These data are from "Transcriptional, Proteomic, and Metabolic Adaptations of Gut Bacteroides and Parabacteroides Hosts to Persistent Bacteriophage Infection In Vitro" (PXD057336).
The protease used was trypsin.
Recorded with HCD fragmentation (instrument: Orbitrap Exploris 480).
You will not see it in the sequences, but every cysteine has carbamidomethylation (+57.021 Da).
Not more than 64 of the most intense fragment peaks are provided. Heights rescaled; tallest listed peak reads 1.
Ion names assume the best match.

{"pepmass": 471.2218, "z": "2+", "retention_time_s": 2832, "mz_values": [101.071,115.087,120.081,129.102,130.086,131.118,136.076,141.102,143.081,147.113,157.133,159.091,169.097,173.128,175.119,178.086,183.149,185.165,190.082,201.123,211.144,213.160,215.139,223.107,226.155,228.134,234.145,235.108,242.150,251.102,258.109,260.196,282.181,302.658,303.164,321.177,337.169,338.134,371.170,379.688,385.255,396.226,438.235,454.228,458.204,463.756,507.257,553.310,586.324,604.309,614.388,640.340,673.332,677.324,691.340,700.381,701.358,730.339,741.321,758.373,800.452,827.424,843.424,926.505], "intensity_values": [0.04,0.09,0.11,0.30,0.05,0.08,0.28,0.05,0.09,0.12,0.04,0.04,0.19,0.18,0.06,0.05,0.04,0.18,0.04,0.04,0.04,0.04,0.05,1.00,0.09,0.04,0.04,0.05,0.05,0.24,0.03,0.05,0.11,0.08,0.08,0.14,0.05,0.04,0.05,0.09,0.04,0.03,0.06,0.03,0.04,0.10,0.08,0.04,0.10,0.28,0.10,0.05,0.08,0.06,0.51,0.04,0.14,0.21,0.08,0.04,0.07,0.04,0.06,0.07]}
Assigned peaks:
129.102	y1-H2O
130.086	y1-NH3
136.076	immonium Y
147.113	y1
159.091	immonium W
223.107	a2
234.145	y2
251.102	b2
302.658	y5++
303.164	y3-H2O
321.177	y3
337.169	y6-H2O++
338.134	b3
371.170	int SPW
458.204	int SPWS
507.257	y4
604.309	y5
673.332	y6-H2O
691.340	y6
Candidate peptides:
1. SYSPWSSK	99%
Modifications: none
Formula: C43H60N10O14
Calculated monoisotopic mass: 940.4290 Da
Precursor mass error: +0.0 ppm
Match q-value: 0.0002